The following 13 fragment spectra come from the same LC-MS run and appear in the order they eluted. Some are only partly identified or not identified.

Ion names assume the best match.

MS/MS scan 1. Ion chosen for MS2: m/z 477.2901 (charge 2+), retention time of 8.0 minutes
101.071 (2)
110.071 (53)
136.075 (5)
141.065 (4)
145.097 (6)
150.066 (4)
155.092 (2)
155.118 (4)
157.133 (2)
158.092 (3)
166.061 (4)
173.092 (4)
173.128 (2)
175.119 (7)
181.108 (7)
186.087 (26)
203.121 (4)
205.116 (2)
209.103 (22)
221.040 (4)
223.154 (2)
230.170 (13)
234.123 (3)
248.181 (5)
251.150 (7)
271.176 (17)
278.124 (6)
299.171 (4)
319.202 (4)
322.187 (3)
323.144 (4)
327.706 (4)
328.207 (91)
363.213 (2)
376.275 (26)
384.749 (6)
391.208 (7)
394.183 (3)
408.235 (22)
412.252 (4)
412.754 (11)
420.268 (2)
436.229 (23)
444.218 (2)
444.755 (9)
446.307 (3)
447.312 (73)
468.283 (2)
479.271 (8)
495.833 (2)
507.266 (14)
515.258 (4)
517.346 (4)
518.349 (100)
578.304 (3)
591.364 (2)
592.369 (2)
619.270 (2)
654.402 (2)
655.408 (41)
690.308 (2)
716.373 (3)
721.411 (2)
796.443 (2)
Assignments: [(376.275, "y(1) +K[TMT6plex]"), (447.312, "y(2) +A"), (518.349, "y(3) +A"), (655.408, "y(4) +H"), (328.207, "y(4)^2+"), (384.749, "y(5)^2+ +L"), (420.268, "y(6)^2+ +A"), (186.087, "b(2) +NA"), (299.171, "b(3) +L"), (436.229, "b(4) +H"), (507.266, "b(5) +A"), (578.304, "b(6) +A"), (158.092, "a(2)"), (271.176, "a(3)"), (408.235, "a(4)"), (479.271, "a(5)"), (468.283, "precursor-H2O^2+"), (181.108, "internal-HA-CO"), (209.103, "internal-HA"), (223.154, "internal-LH-CO"), (251.150, "internal-LH"), (322.187, "internal-ALH"), (110.071, "H immonium"), (230.170, "cleaved tag")]
Putative peptide: NALHAAK[TMT6plex]
ID confidence: 70%
Alternative assignments: none of these, 30%

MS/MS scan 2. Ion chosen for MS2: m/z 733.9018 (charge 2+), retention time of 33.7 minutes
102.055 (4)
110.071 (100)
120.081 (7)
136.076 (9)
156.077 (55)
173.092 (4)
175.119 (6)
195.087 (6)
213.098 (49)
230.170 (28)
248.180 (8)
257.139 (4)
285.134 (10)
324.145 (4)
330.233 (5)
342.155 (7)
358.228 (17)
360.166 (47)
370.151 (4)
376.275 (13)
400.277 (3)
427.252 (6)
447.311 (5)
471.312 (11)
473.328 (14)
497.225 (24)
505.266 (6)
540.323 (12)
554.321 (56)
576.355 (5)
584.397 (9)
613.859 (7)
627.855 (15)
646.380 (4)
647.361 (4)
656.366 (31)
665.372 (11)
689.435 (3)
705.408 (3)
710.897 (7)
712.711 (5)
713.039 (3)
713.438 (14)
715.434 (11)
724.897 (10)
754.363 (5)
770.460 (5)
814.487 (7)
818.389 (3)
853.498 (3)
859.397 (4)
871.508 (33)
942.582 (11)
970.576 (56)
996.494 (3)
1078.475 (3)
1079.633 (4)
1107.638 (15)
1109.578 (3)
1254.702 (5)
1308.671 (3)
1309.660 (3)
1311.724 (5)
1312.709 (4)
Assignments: [(156.077, "y(1) +H"), (213.098, "y(2) +G"), (360.166, "y(3) +F"), (497.225, "y(4) +H"), (754.363, "y(7) +TGV"), (996.494, "y(9) +LE"), (1109.578, "y(10) +L"), (358.228, "b(1) +[TMT6plex]-Q"), (471.312, "b(2) +L"), (584.397, "b(3) +L"), (713.438, "b(4) +E"), (814.487, "b(5) +T"), (871.508, "b(6) +G"), (970.576, "b(7) +V"), (1107.638, "b(8) +H"), (554.321, "b(8)^2+"), (1254.702, "b(9) +F"), (627.855, "b(9)^2+"), (1311.724, "b(10) +G"), (656.366, "b(10)^2+"), (195.087, "y(2)-H2O"), (342.155, "y(3)-H2O"), (853.498, "b(6)-H2O"), (647.361, "b(10)-H2O^2+"), (330.233, "a(1)"), (942.582, "a(7)"), (1079.633, "a(8)"), (724.897, "precursor-H2O^2+"), (257.139, "internal-HF-CO"), (285.134, "internal-HF"), (102.055, "E immonium"), (110.071, "H immonium"), (120.081, "F immonium"), (230.170, "cleaved tag")]
Putative peptide: [TMT6plex]-QLLETGVHFGH
ID confidence: 99%

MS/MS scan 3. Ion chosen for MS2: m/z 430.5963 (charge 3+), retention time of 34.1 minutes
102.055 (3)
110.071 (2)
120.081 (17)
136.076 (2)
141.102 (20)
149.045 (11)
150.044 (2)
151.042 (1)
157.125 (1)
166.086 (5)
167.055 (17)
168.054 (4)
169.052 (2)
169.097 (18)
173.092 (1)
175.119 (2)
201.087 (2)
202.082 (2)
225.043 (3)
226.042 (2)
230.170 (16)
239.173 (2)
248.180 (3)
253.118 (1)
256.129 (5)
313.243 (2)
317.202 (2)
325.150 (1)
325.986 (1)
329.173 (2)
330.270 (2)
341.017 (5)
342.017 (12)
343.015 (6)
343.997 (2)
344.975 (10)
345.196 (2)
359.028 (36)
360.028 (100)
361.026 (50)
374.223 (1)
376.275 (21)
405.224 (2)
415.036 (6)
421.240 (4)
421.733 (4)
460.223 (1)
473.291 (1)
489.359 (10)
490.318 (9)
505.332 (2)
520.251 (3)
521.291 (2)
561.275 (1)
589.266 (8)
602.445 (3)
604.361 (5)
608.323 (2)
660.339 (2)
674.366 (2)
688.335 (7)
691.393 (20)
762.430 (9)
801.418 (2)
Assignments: [(376.275, "y(1) +K[TMT6plex]"), (489.359, "y(2) +L"), (602.445, "y(3) +L"), (473.291, "y(6)^2+ +DEV"), (345.196, "b(1) +[TMT6plex]-N[Deamidated]"), (460.223, "b(2) +D"), (589.266, "b(3) +E"), (688.335, "b(4) +V"), (801.418, "b(5) +L"), (317.202, "a(1)"), (561.275, "a(3)"), (660.339, "a(4)"), (102.055, "E immonium"), (230.170, "cleaved tag")]
Putative peptide: [TMT6plex]-N[Deamidated]DEVLLK[TMT6plex]
ID confidence: 85%
Alternative assignments: none of these, 15%

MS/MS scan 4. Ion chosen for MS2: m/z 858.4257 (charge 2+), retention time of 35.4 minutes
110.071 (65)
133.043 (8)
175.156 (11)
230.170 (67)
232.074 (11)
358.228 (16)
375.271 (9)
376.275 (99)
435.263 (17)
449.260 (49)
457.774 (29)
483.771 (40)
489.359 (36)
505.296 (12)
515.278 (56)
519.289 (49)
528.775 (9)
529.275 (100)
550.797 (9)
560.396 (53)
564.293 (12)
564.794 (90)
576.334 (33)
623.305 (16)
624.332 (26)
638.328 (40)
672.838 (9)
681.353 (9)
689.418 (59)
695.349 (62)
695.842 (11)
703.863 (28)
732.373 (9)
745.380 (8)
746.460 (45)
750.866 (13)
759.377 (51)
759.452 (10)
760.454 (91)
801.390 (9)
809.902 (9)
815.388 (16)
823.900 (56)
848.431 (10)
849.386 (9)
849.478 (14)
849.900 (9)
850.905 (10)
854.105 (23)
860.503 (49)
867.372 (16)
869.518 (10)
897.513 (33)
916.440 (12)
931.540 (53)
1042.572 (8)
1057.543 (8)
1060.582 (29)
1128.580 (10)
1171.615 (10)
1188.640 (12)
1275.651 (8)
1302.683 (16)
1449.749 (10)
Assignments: [(376.275, "y(1) +K[TMT6plex]"), (489.359, "y(2) +I"), (623.305, "b(3) +[TMT6plex]-FMD"), (867.372, "b(5) +EN[Deamidated]"), (849.900, "precursor-NH3^2+"), (133.043, "C(cam) immonium"), (230.170, "cleaved tag")]
Putative peptide: [TMT6plex]-FMDEN[Deamidated]EAC[Carbamidomethyl]IK[TMT6plex]
ID confidence: 50%
Alternative assignments: none of these, 50%

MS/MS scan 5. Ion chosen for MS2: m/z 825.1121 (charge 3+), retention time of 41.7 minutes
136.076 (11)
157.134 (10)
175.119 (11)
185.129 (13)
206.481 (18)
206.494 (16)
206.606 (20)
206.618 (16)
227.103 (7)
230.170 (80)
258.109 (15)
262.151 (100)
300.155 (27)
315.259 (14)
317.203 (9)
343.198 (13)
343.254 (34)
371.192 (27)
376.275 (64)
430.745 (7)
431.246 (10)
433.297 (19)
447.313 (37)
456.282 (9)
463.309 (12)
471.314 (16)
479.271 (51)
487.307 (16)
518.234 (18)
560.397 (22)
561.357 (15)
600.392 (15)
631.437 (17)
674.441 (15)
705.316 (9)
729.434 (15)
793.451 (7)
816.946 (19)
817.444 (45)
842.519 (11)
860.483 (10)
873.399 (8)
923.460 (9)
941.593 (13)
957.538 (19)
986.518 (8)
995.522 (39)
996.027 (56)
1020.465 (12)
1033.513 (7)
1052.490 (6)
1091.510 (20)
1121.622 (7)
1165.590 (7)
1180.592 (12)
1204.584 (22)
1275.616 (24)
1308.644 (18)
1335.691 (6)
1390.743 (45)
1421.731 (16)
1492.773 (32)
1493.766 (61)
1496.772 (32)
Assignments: [(376.275, "y(1) +K[TMT6plex]"), (463.309, "y(2) +S"), (860.483, "y(5) +PNW"), (430.745, "y(5)^2+"), (957.538, "y(6) +P"), (479.271, "y(6)^2+"), (995.522, "y(16)^2+"), (185.129, "b(2) +LA"), (300.155, "b(3) +D"), (371.192, "b(4) +A"), (986.518, "y(16)-H2O^2+"), (157.134, "a(2)"), (343.198, "a(4)"), (258.109, "internal-ADA"), (518.234, "internal-PPGEH"), (230.170, "cleaved tag"), (996.027, "y(16)^2+ 13C")]
Putative peptide: LADALPPGEHPVAFTPPNWSK[TMT6plex]
ID confidence: 90%

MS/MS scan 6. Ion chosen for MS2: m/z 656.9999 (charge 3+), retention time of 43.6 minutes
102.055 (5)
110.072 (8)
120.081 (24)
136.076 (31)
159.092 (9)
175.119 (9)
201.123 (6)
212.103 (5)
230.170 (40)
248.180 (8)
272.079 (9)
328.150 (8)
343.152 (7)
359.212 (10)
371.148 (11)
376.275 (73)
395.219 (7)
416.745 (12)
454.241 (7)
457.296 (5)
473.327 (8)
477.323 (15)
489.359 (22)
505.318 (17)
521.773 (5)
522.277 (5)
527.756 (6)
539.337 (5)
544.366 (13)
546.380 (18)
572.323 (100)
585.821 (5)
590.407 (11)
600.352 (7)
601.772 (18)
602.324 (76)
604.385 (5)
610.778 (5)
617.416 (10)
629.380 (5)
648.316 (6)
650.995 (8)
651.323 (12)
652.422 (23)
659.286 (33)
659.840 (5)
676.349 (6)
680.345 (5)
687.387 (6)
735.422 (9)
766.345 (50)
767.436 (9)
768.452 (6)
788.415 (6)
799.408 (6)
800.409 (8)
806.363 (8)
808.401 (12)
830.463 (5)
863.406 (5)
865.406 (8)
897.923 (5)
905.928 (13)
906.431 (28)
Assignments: [(376.275, "y(1) +K[TMT6plex]"), (489.359, "y(2) +L"), (652.422, "y(3) +Y"), (602.324, "y(8)^2+"), (659.840, "y(9)^2+ +D"), (359.212, "b(1) +[TMT6plex]-E"), (522.277, "b(2) +Y"), (651.323, "b(3) +E"), (766.345, "b(4) +D"), (865.406, "b(5) +V"), (650.995, "precursor-H2O^3+"), (102.055, "E immonium"), (136.076, "Y immonium"), (230.170, "cleaved tag")]
Putative peptide: [TMT6plex]-EYEDVSIDDYLK[TMT6plex] + a sodium ion in place of a proton (+21.982 Da) (site open)
ID confidence: 90%

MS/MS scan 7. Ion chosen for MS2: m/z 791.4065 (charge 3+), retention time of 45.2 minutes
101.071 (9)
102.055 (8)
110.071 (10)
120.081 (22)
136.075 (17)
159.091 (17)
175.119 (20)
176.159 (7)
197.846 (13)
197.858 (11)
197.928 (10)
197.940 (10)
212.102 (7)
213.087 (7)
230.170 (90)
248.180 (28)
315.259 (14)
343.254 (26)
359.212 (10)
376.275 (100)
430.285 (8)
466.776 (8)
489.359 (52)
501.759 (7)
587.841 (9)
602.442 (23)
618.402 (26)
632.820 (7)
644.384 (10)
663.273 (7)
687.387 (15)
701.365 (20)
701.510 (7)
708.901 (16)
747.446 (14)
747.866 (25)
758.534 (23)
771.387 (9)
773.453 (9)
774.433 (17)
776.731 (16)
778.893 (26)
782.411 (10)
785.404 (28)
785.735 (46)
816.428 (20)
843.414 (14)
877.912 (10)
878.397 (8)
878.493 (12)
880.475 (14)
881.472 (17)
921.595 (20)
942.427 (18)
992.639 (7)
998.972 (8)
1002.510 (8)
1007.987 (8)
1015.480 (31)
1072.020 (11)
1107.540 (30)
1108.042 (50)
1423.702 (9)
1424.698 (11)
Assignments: [(376.275, "y(1) +K[TMT6plex]"), (489.359, "y(2) +L"), (618.402, "y(3) +E"), (747.446, "y(4) +E"), (778.893, "y(11)^2+"), (843.414, "y(12)^2+ +E"), (1015.480, "y(15)^2+ +SQE"), (343.254, "b(1) +[TMT6plex]-L"), (430.285, "b(2) +S"), (687.387, "b(4) +QE"), (816.428, "b(5) +E"), (315.259, "a(1)"), (785.404, "precursor-H2O^3+"), (785.735, "precursor-NH3^3+"), (101.071, "Q immonium"), (102.055, "E immonium"), (230.170, "cleaved tag")]
Putative peptide: [TMT6plex]-LSQEEQGLQTEMEELK[TMT6plex] with a sodium ion in place of a proton (+21.982 Da); the site is not settled
ID confidence: 90%

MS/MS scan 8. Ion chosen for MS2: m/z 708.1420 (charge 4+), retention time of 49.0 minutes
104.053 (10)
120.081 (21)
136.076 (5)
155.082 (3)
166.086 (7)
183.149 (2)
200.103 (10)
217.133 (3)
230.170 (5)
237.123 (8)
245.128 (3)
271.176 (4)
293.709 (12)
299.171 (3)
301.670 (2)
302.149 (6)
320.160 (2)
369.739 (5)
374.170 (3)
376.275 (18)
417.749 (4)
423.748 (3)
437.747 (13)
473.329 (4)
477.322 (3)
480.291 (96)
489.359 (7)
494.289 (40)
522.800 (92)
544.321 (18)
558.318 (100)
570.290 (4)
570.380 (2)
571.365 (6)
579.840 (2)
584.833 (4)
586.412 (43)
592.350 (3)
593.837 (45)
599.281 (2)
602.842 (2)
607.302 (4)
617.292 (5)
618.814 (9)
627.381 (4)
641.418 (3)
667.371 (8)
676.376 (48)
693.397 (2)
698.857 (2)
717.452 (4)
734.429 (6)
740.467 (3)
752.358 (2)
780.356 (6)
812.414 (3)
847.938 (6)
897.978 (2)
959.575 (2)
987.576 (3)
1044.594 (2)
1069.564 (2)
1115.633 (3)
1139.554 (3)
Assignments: [(376.275, "y(1) +K[TMT6plex]"), (489.359, "y(2) +L"), (586.412, "y(3) +P"), (293.709, "y(3)^2+"), (717.452, "y(4) +M"), (200.103, "b(3) +AGA"), (299.171, "b(4) +V"), (570.290, "b(7) +DGV"), (812.414, "b(9) +EI"), (1069.564, "b(11) +TR"), (847.938, "b(17)^2+"), (271.176, "a(4)"), (104.053, "M immonium"), (120.081, "F immonium"), (230.170, "cleaved tag")]
Putative peptide: AGAVDGVEITRPIETNAVFATMPLK[TMT6plex]
ID confidence: 90%

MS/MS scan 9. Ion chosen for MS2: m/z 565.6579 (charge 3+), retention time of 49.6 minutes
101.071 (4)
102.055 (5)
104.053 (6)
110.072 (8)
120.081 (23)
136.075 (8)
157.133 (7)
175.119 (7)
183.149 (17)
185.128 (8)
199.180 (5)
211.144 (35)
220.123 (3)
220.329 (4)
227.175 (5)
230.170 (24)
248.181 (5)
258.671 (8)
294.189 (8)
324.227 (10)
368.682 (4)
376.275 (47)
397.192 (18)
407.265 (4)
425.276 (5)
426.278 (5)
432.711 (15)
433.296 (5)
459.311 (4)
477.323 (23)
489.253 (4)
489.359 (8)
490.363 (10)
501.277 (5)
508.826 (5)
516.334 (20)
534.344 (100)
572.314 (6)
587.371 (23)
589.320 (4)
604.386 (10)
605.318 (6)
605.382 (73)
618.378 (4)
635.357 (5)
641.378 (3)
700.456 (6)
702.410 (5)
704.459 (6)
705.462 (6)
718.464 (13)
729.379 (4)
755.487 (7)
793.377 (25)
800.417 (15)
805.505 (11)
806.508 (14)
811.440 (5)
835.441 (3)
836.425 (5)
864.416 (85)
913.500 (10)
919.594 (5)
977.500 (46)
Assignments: [(376.275, "y(1) +K[TMT6plex]"), (477.323, "y(2) +T"), (534.344, "y(3) +G"), (605.382, "y(4) +A"), (718.464, "y(5) +L"), (605.318, "b(3) +[TMT6plex]-M[Oxidation]LD"), (793.377, "b(5) +MG"), (864.416, "b(6) +A"), (977.500, "b(7) +L"), (459.311, "y(2)-H2O"), (516.334, "y(3)-H2O"), (258.671, "y(3)-H2O^2+"), (587.371, "y(4)-H2O"), (294.189, "y(4)-H2O^2+"), (700.456, "y(5)-H2O"), (729.379, "b(5)-CH4SO"), (800.417, "b(6)-CH4SO"), (913.500, "b(7)-CH4SO"), (836.425, "a(6)"), (157.133, "internal-AL-CO"), (185.128, "internal-AL"), (199.180, "internal-LL-CO"), (227.175, "internal-LL"), (104.053, "M immonium"), (230.170, "cleaved tag")]
Putative peptide: [TMT6plex]-M[Oxidation]LDMGALLAGTK[TMT6plex]
ID confidence: 75%
Alternative assignments: [TMT6plex]-MLDM[Oxidation]GALLAGTK[TMT6plex], 20%

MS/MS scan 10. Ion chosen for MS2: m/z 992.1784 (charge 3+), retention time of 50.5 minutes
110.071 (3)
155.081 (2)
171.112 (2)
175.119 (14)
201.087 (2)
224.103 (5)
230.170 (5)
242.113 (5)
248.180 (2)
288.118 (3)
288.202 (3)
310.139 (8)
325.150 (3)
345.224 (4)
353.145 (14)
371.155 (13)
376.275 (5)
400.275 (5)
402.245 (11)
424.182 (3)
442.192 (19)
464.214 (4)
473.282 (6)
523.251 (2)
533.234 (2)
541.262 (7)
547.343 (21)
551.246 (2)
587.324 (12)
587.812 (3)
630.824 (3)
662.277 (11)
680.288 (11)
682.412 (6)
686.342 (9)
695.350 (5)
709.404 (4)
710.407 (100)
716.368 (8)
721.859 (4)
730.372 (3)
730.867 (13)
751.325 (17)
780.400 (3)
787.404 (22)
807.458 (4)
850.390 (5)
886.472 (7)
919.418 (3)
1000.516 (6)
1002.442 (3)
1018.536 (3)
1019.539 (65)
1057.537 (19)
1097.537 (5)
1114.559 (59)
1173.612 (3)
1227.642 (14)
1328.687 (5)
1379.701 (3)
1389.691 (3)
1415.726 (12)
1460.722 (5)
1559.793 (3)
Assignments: [(175.119, "y(1) +R"), (288.202, "y(2) +L"), (345.224, "y(3) +G"), (402.245, "y(4) +G"), (473.282, "y(5) +A"), (587.324, "y(6) +N"), (716.368, "y(7) +E"), (787.404, "y(8) +A"), (886.472, "y(9) +V"), (1000.516, "y(10) +N"), (1057.537, "y(11) +G"), (1114.559, "y(12) +G"), (1227.642, "y(13) +L"), (1328.687, "y(14) +T"), (1415.726, "y(15) +S"), (400.275, "b(2) +[TMT6plex]-GL"), (547.343, "b(3) +F"), (710.407, "b(4) +Y"), (807.458, "b(5) +P"), (1019.539, "b(7) +PD"), (1173.612, "b(9) +PG"), (1389.691, "b(11) +SQ[Deamidated]"), (1460.722, "b(12) +A"), (1559.793, "b(13) +V"), (1097.537, "y(12)-NH3"), (682.412, "a(4)"), (155.081, "internal-PG"), (171.112, "internal-AV"), (201.087, "internal-Q[Deamidated]A"), (224.103, "internal-PGS-H2O"), (242.113, "internal-PGS"), (288.118, "internal-SQ[Deamidated]A"), (310.139, "internal-PPD"), (371.155, "internal-PGSQ[Deamidated]"), (442.192, "internal-PGSQ[Deamidated]A"), (464.214, "internal-PPDPG"), (541.262, "internal-PGSQ[Deamidated]AV"), (551.246, "internal-PPDPGS"), (230.170, "cleaved tag")]
Putative peptide: [TMT6plex]-GLFYPPDPGSQ[Deamidated]AVSTLGGNVAENAGGLR
ID confidence: 90%

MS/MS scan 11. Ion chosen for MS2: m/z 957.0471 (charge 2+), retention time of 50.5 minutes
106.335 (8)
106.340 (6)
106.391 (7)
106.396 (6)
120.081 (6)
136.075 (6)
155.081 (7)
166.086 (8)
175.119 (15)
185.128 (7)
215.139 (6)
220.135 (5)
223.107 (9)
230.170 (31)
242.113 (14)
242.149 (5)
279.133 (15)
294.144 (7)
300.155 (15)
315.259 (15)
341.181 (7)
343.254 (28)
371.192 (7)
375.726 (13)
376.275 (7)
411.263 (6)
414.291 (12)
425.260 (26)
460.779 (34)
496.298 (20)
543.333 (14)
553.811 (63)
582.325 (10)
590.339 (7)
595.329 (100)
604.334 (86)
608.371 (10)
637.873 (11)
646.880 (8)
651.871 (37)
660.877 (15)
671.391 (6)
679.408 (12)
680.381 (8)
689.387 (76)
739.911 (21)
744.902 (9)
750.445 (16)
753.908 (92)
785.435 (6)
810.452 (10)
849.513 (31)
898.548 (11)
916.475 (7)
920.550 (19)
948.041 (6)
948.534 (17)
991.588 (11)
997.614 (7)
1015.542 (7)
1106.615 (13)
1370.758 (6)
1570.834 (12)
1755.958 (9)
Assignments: [(175.119, "y(1) +R"), (898.548, "y(9)"), (997.614, "y(10) +V"), (1370.758, "y(13) +QNM"), (1570.834, "y(15) +AE"), (343.254, "b(1) +[TMT6plex]-I"), (414.291, "b(2) +A"), (543.333, "b(3) +E"), (671.391, "b(4) +Q"), (785.435, "b(5) +N"), (916.475, "b(6) +M"), (1015.542, "b(7) +V"), (315.259, "a(1)"), (948.041, "precursor-H2O^2+"), (948.534, "precursor-NH3^2+"), (230.170, "cleaved tag")]
Putative peptide: [TMT6plex]-IAEQNMVGAALGLQLR
ID confidence: 95%

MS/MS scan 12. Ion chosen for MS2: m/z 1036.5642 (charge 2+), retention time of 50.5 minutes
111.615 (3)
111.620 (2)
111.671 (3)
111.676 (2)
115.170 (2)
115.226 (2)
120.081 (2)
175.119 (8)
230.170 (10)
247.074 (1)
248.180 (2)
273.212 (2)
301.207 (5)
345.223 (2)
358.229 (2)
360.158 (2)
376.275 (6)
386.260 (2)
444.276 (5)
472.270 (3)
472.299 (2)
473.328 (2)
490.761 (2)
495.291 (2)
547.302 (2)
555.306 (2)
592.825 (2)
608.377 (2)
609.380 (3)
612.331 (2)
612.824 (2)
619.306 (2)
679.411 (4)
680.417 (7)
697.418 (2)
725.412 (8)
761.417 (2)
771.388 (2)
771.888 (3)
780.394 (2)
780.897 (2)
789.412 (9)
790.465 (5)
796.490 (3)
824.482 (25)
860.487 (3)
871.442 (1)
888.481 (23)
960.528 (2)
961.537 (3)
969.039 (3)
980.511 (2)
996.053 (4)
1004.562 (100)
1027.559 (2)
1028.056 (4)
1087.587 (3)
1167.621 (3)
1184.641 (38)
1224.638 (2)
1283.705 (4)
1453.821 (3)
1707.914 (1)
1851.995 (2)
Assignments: [(175.119, "y(1) +R"), (345.223, "y(3) +GL"), (1087.587, "y(10)"), (1184.641, "y(11) +P"), (592.825, "y(11)^2+"), (1283.705, "y(12) +V"), (1453.821, "y(14) +GL"), (301.207, "b(1) +[TMT6plex]-A"), (358.229, "b(2) +G"), (472.270, "b(3) +N"), (619.306, "b(4) +M[Oxidation]"), (789.412, "b(6) +GL"), (888.481, "b(7) +V"), (1167.621, "y(11)-NH3"), (1707.914, "y(17)-CH4SO"), (555.306, "b(4)-CH4SO"), (612.331, "b(5)-CH4SO"), (725.412, "b(6)-CH4SO"), (824.482, "b(7)-CH4SO"), (273.212, "a(1)"), (444.276, "a(3)"), (761.417, "a(6)"), (860.487, "a(7)"), (1004.562, "precursor-CH4SO^2+"), (1027.559, "precursor-H2O^2+"), (1028.056, "precursor-NH3^2+"), (120.081, "F immonium"), (230.170, "cleaved tag")]
Putative peptide: [TMT6plex]-AGNM[Oxidation]GLVPPAEGFLQGLR
ID confidence: 99%

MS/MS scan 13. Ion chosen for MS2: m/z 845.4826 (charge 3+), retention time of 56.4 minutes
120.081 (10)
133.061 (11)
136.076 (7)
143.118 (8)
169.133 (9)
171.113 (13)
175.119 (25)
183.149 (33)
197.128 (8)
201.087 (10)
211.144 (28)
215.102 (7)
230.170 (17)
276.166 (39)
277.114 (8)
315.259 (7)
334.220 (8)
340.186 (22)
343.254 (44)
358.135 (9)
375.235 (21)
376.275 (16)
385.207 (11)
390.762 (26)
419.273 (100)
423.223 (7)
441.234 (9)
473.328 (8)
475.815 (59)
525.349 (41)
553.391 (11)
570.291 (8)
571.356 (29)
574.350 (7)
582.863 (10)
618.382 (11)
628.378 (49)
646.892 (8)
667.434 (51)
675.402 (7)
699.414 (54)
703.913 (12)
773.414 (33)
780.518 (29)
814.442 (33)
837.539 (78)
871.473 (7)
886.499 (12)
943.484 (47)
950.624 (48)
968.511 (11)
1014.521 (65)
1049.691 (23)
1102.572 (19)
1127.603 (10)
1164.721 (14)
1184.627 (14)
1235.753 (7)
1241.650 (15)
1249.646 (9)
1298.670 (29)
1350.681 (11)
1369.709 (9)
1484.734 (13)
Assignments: [(175.119, "y(1) +R"), (276.166, "y(2) +T"), (375.235, "y(3) +V"), (571.356, "y(5) +PV"), (628.378, "y(6) +G"), (699.414, "y(7) +A"), (814.442, "y(8) +D"), (943.484, "y(9) +E"), (1014.521, "y(10) +A"), (1127.603, "y(11) +L"), (1184.627, "y(12) +G"), (1241.650, "y(13) +G"), (1298.670, "y(14) +G"), (1369.709, "y(15) +A"), (1484.734, "y(16) +D"), (343.254, "b(1) +[TMT6plex]-I"), (553.391, "b(3) +PL"), (667.434, "b(4) +N"), (780.518, "b(5) +I"), (837.539, "b(6) +G"), (950.624, "b(7) +L"), (1049.691, "b(8) +V"), (1164.721, "b(9) +D"), (1235.753, "b(10) +A"), (315.259, "a(1)"), (143.118, "internal-IG-CO"), (169.133, "internal-PV-CO"), (171.113, "internal-IG"), (183.149, "internal-PL-CO"), (197.128, "internal-PV"), (201.087, "internal-AE"), (211.144, "internal-PL"), (215.102, "internal-VD"), (385.207, "internal-GLVD"), (230.170, "cleaved tag")]
Putative peptide: [TMT6plex]-IPLNIGLVDAGGGLAEDAGPVVTR as its M+1 isotope
ID confidence: 99%

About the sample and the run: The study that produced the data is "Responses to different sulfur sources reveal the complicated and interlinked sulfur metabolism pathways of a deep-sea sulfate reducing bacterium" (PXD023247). Biological source: Oceanidesulfovibrio marinus. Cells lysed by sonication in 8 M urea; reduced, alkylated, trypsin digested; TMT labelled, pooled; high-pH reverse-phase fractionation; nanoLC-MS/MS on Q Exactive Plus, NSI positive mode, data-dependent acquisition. Experimental condition: run type: fraction series; strain: CS1; material: cells. For digestion, trypsin was used. Acquisition details: instrument Q Exactive Plus, fragmentation HCD.